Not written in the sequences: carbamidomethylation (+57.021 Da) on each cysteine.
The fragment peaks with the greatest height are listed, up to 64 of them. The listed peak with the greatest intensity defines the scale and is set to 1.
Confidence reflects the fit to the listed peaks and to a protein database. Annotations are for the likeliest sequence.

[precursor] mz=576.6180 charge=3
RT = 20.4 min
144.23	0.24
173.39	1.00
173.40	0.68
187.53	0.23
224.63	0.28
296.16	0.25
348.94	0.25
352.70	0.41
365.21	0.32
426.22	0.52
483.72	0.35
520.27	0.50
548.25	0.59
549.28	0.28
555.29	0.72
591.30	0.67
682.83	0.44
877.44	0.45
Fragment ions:
520.27,y5
877.44,y8
365.21,b3
591.30,b5
296.16,b5++
352.70,b6++
426.22,b7++
483.72,b8++
548.25,b9++
555.29,prec-CH4SO+++
Best hit: ARHPELM[Oxidation]DEITTNGK [99%]
PTMs: oxidation on M7
Calculated mass: 1726.8308 Da
Precursor error: +0.8 ppm
Intensity explained: 58%
Bonds covered: 7 of 14
Source protein: ATP synthase subunit alpha (atpA, A0A0D8FX63)
Protein positions: 470-484
Taxon: Ferrimicrobium acidiphilum
Residues whose order the peaks leave open: A1-H3, P4-E5, T11-K15

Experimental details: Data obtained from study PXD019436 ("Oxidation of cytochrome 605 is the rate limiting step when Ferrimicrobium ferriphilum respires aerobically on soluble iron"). The sample material stems from Ferrimicrobium acidiphilum DSM 19497. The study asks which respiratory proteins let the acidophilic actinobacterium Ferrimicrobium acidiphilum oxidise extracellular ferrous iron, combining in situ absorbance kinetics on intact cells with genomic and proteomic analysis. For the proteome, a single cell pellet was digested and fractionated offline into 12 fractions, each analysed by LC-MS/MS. Sample conditions: run type: fraction series; strain: DSM 19497; material: cells; fraction: basic reverse phase fraction 06. Proteolysis: trypsin. Fragmentation by HCD; spectra measured on Orbitrap Fusion.